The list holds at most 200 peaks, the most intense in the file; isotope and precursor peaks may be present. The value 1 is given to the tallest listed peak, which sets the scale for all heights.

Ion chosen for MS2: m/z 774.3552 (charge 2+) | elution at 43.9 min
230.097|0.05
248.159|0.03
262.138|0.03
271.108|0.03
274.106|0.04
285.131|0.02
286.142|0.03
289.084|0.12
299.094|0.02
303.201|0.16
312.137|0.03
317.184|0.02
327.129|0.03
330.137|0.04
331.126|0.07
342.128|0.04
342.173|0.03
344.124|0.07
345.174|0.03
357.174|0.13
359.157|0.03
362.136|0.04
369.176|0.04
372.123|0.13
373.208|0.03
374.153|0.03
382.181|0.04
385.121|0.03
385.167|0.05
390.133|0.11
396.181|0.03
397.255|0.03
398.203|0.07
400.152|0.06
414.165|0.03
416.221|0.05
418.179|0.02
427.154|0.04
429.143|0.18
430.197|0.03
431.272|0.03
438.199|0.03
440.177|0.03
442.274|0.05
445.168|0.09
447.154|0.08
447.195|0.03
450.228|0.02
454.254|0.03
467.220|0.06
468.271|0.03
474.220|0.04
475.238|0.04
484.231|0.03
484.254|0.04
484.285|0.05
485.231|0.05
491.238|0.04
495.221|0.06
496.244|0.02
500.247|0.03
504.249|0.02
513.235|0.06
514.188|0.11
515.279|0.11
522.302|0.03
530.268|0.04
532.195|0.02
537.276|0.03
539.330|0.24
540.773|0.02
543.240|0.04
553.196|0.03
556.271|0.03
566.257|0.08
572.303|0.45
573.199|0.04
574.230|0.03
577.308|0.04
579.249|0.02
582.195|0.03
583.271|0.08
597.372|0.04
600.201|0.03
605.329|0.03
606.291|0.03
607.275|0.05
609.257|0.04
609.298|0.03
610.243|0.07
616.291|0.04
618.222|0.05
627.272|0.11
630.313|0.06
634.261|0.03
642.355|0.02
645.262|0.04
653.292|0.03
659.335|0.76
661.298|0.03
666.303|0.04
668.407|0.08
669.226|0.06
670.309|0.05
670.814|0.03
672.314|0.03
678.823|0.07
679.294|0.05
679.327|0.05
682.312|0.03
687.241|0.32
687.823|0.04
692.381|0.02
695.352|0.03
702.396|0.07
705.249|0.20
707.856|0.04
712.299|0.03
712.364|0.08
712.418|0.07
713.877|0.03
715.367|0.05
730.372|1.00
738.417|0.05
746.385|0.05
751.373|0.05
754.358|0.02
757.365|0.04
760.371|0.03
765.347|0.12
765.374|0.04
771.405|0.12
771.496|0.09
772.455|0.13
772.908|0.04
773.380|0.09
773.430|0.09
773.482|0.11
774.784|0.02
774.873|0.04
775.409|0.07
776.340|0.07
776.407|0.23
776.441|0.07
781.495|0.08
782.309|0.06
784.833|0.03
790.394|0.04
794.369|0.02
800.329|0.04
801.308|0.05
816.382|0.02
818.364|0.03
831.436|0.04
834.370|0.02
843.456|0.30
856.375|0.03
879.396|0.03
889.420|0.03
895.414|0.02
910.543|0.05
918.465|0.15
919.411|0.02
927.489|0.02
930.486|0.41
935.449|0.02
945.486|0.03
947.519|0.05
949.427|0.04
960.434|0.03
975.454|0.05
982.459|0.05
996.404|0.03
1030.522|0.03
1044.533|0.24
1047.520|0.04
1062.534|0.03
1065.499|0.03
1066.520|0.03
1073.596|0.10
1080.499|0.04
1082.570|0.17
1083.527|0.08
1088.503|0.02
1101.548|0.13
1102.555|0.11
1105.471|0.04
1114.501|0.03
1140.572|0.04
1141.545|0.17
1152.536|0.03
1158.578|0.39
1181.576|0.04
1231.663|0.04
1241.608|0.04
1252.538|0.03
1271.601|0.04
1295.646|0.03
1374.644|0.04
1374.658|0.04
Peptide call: [Acetyl]-MDTGGNSLASGPDGVK [0.99]
PTMs: acetylation on the N-terminus
Calculated monoisotopic mass: 1546.6933 Da
Precursor error: +1.6 ppm
Matched intensity: 47%
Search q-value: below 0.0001
Neutral mass: 1546.696 Da
Residues whose order the peaks leave open: P12-D13, G14-K16
Annotation: y8 (730.372) | y7 (659.335) | y6 (572.303) | y10 (930.486) | y13 (1158.578) | b7-H2O (687.241) | y9 (843.456) | y11 (1044.533) | b7 (705.249) | b4-H2O (429.143) | y13-NH3 (1141.545) | y3 (303.201) | y12 (1101.548) | y8-NH3++ (357.174) | b3-H2O (372.123) | b2 (289.084) | p-H2O++ (765.347) | y12 isotope (1102.555) | y5 (515.279) | b3 (390.133) | y12-H2O (1083.527) | b4 (447.154) | y8-H2O (712.364) | internal-DTGG (331.126) | y15-H2O++ (678.823) | y14++ (630.313) | b6 (618.222) | b8-NH3 (801.308) | y15-H2O++ isotope (679.327) | internal-PDGV (369.176) | y15++ (687.823) | a3 (362.136) | y15 (1374.644) | y13-H2O (1140.572) | y14-H2O (1241.608) | b8-H2O (800.329) | internal-GPDG (327.129) | b6-H2O (600.201)

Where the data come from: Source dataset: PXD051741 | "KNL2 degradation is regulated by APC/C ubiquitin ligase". The sample under study is from Arabidopsis thaliana. Recorded for this sample: extract: IgG bead affinity purification, in-gel tryptic digest. Protein cleavage by trypsin. The data come from maXis.